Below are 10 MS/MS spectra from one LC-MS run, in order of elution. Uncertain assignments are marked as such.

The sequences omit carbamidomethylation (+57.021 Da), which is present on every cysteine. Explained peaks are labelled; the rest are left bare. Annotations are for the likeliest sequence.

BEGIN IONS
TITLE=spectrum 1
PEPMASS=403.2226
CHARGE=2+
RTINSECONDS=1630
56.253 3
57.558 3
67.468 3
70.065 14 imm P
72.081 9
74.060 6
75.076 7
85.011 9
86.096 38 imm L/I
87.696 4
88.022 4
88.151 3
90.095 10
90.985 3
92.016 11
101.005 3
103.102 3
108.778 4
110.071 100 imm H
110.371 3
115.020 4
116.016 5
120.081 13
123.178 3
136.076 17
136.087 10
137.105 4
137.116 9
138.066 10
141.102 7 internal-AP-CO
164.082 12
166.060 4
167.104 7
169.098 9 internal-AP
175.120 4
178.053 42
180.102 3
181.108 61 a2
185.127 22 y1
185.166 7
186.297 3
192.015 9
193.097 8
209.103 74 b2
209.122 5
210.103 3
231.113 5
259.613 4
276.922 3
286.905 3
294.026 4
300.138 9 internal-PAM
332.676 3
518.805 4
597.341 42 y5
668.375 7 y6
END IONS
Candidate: HAPAMLR(+10.01)
Assignment confidence: 0.85
Close rivals: something unlisted 0.15
Calculated monoisotopic mass: 804.4304 Da

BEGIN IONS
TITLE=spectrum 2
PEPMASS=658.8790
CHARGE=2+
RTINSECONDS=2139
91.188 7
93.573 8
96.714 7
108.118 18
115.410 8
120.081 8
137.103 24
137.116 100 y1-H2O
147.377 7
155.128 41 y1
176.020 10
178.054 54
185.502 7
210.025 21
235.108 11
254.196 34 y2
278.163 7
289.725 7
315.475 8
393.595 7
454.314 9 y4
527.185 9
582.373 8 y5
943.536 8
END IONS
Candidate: K(+8.01)NADLNAQTVVK(+8.01)
Assignment confidence: 0.85
Close rivals: something unlisted 0.15
Calculated monoisotopic mass: 1315.7431 Da

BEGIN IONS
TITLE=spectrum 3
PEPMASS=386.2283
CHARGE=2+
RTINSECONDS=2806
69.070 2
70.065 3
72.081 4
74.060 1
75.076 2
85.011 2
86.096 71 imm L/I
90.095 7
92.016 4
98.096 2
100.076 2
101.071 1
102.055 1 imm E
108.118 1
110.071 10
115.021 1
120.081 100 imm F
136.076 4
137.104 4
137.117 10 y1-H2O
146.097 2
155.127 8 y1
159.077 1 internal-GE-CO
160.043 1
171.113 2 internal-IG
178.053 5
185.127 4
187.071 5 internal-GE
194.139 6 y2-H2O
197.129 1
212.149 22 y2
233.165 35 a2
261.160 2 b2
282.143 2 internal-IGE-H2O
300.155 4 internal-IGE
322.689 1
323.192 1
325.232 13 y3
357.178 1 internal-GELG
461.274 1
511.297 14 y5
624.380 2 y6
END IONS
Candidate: FIGELGK(+8.01)
Assignment confidence: 0.98
Calculated monoisotopic mass: 770.4418 Da

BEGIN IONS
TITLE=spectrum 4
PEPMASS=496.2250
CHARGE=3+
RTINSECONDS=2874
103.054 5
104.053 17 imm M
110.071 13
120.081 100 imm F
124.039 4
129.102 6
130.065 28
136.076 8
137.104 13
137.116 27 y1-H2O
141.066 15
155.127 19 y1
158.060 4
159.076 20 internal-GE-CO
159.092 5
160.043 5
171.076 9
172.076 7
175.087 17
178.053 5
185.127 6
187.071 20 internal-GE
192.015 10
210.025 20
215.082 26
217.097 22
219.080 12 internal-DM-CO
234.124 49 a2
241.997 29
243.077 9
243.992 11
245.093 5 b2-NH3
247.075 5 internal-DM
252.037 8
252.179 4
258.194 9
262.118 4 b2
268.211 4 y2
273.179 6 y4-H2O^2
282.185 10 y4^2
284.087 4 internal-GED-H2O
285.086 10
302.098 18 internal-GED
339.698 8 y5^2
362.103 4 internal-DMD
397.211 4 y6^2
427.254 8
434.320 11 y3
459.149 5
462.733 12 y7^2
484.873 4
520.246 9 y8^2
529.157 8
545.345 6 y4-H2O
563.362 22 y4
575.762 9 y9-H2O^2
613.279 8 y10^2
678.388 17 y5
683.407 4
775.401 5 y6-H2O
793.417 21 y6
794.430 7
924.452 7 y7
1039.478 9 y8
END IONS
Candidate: NFGEDMDDER(+10.01)LK(+8.01)
Assignment confidence: 0.99
Calculated monoisotopic mass: 1485.6525 Da

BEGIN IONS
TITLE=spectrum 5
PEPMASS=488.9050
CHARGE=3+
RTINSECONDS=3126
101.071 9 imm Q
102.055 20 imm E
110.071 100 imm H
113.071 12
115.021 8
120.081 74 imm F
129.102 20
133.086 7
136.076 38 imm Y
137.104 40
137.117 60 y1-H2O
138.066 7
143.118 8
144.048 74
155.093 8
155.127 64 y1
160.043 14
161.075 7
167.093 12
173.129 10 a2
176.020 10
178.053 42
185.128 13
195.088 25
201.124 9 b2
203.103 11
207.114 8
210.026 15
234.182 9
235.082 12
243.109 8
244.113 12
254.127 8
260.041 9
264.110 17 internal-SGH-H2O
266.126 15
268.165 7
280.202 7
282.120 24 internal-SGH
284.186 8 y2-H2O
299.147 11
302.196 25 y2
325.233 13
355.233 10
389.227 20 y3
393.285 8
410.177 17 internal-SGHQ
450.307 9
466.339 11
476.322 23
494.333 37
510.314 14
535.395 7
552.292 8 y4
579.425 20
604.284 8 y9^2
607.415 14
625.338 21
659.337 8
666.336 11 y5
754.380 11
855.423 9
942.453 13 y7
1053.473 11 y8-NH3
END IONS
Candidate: LSGHQFENYSFK(+8.01)
Assignment confidence: 0.99
Calculated monoisotopic mass: 1463.6925 Da

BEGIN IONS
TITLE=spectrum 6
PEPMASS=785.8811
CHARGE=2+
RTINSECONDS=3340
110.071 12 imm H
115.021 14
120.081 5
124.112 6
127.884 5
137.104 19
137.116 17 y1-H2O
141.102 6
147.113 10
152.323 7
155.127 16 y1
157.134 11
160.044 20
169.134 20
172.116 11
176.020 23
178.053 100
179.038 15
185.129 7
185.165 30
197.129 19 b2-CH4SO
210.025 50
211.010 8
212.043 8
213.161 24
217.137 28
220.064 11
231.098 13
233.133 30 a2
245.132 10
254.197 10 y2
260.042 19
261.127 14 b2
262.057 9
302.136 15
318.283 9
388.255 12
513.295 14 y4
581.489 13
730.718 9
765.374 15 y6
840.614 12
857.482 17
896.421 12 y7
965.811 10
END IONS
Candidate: M(+15.99)LTEAIMHDCVVK(+8.01)
Assignment confidence: 0.75
Close rivals: something unlisted 0.25

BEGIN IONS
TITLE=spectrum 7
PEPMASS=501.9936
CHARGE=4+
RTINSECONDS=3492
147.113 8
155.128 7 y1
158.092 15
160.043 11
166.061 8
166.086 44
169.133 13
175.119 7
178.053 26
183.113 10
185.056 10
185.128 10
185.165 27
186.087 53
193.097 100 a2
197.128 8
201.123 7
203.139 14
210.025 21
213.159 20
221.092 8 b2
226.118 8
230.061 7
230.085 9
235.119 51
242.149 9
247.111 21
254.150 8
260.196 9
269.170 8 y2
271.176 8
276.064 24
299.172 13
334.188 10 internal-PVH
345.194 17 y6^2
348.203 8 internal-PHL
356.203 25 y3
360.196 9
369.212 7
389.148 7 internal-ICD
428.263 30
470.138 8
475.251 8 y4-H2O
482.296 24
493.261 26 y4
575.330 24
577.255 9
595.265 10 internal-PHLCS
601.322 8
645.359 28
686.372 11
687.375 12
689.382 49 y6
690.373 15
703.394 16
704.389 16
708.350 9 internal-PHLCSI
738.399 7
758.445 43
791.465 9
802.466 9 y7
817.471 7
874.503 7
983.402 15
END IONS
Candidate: GYPHLCSICDLPVHSNK(+8.01)
Assignment confidence: 0.90
Calculated monoisotopic mass: 2003.9437 Da

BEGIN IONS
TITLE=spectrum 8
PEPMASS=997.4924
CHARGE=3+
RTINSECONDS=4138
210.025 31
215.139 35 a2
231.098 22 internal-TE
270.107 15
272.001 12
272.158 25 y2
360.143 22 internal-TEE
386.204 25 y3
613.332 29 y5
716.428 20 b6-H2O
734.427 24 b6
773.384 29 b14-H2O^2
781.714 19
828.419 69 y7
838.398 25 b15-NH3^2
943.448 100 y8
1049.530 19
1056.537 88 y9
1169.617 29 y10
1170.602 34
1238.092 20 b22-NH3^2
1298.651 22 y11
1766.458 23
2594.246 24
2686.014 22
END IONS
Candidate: EIQNK(+8.01)IEVEADGQTEEILDSQNLNSR(+10.01)
Assignment confidence: 0.90
Calculated monoisotopic mass: 2989.4595 Da

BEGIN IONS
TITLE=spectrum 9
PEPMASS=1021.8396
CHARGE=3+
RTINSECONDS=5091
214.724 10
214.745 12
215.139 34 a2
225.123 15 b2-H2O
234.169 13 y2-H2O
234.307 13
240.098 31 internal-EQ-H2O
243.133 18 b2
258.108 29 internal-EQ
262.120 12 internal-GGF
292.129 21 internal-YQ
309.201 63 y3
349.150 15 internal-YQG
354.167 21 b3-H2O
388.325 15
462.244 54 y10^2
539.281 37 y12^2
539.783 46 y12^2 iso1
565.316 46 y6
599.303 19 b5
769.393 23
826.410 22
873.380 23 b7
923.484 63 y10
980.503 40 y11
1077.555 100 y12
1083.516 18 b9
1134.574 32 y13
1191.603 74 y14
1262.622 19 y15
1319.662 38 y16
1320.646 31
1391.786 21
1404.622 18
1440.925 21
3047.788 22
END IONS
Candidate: ELEQVCNPIISGLYQGAGGPGPGGFGAQGPK(+8.01)
Assignment confidence: 0.90
Calculated monoisotopic mass: 3062.5011 Da

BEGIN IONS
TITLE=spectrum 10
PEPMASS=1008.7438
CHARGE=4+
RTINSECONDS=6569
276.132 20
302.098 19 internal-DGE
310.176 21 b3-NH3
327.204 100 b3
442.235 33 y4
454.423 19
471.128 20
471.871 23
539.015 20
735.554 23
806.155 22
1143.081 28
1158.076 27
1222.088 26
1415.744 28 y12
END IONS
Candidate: NLVWTSGISALDGEFQSASEVDFYIDK(+8.01)DMIHIADTK(+8.01)
Assignment confidence: 0.60
Close rivals: something unlisted 0.40

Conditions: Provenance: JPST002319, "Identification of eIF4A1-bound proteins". Organism of origin: Homo sapiens. Recorded for this sample: strain: HEK293; material: cells; extract: streptavidin pulldown; silac mix: light naive cells vs heavy SBP-tagged eIF4A1-expressing cells. The peptides result from digestion with trypsin. Measurements were performed with Q Exactive as the instrument.